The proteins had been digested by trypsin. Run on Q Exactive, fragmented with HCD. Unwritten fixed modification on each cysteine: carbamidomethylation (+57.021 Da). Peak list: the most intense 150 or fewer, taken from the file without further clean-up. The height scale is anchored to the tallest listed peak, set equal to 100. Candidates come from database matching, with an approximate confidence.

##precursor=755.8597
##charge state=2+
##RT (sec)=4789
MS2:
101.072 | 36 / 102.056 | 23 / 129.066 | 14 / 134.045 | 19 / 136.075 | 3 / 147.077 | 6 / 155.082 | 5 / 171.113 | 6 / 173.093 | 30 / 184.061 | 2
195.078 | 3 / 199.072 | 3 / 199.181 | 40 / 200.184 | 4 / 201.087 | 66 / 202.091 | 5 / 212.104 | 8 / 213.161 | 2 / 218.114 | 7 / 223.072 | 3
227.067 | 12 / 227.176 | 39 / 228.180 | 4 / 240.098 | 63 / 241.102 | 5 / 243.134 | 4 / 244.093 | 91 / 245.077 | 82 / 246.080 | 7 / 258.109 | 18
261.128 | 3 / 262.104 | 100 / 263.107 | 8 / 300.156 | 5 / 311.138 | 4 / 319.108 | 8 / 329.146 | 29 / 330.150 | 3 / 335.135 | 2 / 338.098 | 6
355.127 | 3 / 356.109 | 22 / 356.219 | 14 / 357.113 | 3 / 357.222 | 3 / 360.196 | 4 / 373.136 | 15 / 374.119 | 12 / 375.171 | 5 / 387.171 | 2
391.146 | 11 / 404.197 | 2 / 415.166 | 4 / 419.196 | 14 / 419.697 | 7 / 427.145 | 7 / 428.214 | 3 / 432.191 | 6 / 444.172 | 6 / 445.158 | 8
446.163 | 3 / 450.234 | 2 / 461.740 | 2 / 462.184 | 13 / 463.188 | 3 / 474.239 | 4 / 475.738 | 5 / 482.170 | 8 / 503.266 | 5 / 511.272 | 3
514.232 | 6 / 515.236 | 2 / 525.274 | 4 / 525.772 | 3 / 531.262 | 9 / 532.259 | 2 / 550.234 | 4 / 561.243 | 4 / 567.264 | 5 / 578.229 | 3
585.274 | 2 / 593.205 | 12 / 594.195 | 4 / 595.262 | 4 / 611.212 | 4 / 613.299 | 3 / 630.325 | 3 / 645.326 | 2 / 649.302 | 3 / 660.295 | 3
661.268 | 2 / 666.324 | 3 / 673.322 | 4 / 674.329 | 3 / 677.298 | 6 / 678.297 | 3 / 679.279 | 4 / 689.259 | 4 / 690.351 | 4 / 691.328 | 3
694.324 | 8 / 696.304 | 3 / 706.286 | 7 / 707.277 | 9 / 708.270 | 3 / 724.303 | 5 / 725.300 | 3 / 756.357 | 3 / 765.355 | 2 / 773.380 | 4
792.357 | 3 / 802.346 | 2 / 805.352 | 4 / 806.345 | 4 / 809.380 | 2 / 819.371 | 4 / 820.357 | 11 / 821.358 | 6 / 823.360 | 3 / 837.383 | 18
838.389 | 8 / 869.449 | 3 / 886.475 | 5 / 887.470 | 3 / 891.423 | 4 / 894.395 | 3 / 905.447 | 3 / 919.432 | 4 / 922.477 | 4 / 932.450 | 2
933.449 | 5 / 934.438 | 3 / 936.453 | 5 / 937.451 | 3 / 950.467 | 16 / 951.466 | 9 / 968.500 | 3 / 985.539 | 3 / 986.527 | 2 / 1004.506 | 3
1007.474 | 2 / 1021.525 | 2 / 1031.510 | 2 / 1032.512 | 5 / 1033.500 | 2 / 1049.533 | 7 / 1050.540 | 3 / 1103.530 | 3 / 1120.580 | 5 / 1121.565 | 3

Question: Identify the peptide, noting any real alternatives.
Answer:
- LLEYGNM[Oxidation]LVAEQD - 0.99

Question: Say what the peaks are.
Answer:
262.104: y2
244.093: y2-H2O
245.077: y2-NH3
201.087: internal-AE
240.098: internal-EQ-H2O
199.181: a2
227.176: b2
101.072: Q immonium
173.093: internal-AE-CO
329.146: internal-AEQ
102.056: E immonium
134.045: y1
837.383: b7
258.109: internal-EQ
950.467: b8
373.136: y3-H2O
356.219: b3
462.184: y4
374.119: y3-NH3
820.357: b7-NH3
391.146: y3
951.466: b8 13C
838.389: b7 13C
319.108: internal-GNM[Oxidation]
263.107: y2 13C
482.170: internal-YGNM[Oxidation]
445.158: y4-NH3
246.080: y2-NH3 13C
1049.533: b9
444.172: y4-H2O
171.113: internal-VA
432.191: internal-GNM[Oxidation]L
821.358: b7-NH3 13C
933.449: b8-NH3
375.171: internal-NM[Oxidation]L
241.102: internal-EQ-H2O 13C
300.156: internal-VAE
202.091: internal-AE 13C
1032.512: b9-NH3
1120.580: b10
886.475: b8-CH4SO
200.184: a2 13C
673.322: b6-NH3
922.477: a8
819.371: b7-H2O
243.134: internal-LE
311.138: internal-AEQ-H2O
474.239: internal-NM[Oxidation]LV
690.351: b6
360.196: internal-M[Oxidation]LV
773.380: b7-CH4SO
228.180: b2 13C
1050.540: b9 13C
674.329: b6-NH3 13C
985.539: b9-CH4SO
136.075: Y immonium
330.150: internal-AEQ 13C
428.214: internal-VAEQ
261.128: internal-M[Oxidation]L
446.163: y4-NH3 13C
463.188: y4 13C
357.222: b3 13C
932.450: b8-H2O
335.135: internal-YGN
213.161: internal-LV

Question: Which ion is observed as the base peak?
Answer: m/z 262.104 is identified as y2, representing the last 2 residues (QD), charge 1+.